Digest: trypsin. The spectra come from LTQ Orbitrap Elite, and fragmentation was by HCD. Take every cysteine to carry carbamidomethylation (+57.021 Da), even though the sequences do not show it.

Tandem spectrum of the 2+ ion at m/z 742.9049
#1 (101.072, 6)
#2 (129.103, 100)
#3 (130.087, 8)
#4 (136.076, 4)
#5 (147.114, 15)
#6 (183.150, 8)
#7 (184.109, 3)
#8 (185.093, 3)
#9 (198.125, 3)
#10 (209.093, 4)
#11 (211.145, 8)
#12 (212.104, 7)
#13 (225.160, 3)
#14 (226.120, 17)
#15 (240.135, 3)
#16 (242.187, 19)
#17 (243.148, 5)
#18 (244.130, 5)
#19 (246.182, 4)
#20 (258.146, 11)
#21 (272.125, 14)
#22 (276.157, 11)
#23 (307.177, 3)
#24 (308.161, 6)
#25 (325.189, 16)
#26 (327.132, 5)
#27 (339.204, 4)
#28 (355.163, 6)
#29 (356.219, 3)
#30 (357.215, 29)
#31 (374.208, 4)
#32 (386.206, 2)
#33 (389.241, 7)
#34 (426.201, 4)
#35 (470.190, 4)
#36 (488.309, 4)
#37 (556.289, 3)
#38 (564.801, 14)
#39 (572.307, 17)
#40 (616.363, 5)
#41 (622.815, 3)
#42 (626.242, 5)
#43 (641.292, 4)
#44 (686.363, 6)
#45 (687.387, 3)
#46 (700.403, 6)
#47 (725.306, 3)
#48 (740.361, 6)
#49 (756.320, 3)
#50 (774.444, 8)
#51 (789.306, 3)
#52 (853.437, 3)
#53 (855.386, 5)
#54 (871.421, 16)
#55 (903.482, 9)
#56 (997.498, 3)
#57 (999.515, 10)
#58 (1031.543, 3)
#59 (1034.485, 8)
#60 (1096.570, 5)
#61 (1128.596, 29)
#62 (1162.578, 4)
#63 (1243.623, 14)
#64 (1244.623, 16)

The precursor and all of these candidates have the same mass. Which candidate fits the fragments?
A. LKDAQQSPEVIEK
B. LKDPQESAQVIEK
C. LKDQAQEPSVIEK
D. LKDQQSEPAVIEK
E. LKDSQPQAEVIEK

It is B, LKDPQESAQVIEK. In terms of matched b and y ions, the counts are 13 for A, 15 for B, 12 for C, 12 for D and 13 for E.

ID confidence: 99%
Assigned peaks: immonium Q (101.072); y1-18 (129.103); y1-17 (130.087); y1 (147.114); b2-17 (225.160); b2 (242.187); y2-18 (258.146); y2 (276.157); b3-18 (339.204); internal-PQE (355.163); b3 (357.215); internal-SAQV (386.206); y3 (389.241); internal-DPQE (470.190); y4 (488.309); y10-17^2 (556.289); y10^2 (564.801); internal-PQESAQ (641.292); y12^2 (686.363); y7 (774.444); y8 (903.482); b9 (997.498); y9 (1031.543); b10 (1096.570); y10 (1128.596); y11 (1243.623)
Apparently also in the isolation window: KNPIYPSDPNDVK (2+, m/z 743.88): b2 (243.148); y2 (246.182); y5 (572.307); y8 (871.421); y9 (1034.485); y11 (1244.623)